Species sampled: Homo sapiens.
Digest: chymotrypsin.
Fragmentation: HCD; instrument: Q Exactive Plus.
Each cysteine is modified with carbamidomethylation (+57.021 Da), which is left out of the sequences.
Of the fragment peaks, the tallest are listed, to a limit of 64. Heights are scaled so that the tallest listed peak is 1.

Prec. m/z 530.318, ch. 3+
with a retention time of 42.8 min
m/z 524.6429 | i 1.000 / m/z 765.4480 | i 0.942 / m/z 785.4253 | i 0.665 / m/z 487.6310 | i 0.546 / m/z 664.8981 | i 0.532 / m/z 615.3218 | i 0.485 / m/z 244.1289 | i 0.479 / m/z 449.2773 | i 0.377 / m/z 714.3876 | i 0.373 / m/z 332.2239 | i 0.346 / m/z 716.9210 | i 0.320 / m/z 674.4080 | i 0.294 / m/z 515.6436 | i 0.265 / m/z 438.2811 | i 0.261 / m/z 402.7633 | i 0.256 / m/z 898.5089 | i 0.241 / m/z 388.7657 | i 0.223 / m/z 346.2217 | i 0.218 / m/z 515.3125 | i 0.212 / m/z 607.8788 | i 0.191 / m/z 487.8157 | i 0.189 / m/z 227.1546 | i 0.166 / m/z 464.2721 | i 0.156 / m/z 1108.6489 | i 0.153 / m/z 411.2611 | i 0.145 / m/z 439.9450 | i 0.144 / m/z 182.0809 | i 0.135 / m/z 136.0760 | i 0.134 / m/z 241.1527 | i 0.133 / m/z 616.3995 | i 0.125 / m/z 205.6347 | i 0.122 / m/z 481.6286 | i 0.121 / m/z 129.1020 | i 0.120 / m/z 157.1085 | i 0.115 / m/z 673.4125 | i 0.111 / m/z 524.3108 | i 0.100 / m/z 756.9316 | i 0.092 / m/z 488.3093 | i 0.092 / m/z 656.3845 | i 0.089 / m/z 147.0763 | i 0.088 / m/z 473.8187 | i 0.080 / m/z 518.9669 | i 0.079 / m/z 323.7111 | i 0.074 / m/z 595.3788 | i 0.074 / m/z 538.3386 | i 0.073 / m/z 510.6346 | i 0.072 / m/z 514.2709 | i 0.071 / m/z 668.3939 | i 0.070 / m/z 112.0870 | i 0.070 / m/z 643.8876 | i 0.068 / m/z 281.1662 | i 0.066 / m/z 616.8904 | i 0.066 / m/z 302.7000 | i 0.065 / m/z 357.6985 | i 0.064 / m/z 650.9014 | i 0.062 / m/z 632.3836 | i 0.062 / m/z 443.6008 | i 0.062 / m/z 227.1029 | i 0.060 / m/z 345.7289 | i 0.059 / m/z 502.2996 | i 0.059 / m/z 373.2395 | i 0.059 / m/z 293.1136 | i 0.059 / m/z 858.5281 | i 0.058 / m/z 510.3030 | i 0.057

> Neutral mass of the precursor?
M = (m/z − 1.00728) × 3 = 1587.932 Da.

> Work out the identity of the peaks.
112.0870 imm(R-NH3)
147.0763 y1
205.6347 b3^2
227.1029 y2-NH3
241.1527 b4^2
244.1289 y2
281.1662 b5-NH3^2
346.2217 b6^2
357.6985 y6^2
402.7633 b7^2
438.2811 b8^2
464.2721 b4-NH3
487.8157 b9^2
514.2709 y4
524.3108 parent-H2O^3
524.6429 parent-NH3^3
538.3386 b10^2
595.3788 internal PIIAVT
607.8788 b11-NH3^2
615.3218 y5
664.8981 b12-NH3^2
668.3939 y12^2
673.4125 b12^2
674.4080 b6-NH3
714.3876 y6
716.9210 y13^2
785.4253 y7
858.5281 b8-NH3
898.5089 y8
1108.6489 y10

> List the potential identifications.
RPRAPIIAVTRNPQ, probability 99%

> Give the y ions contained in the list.
y1, y2, y4, y5, y6, y7, y8, y10, y12 and y13.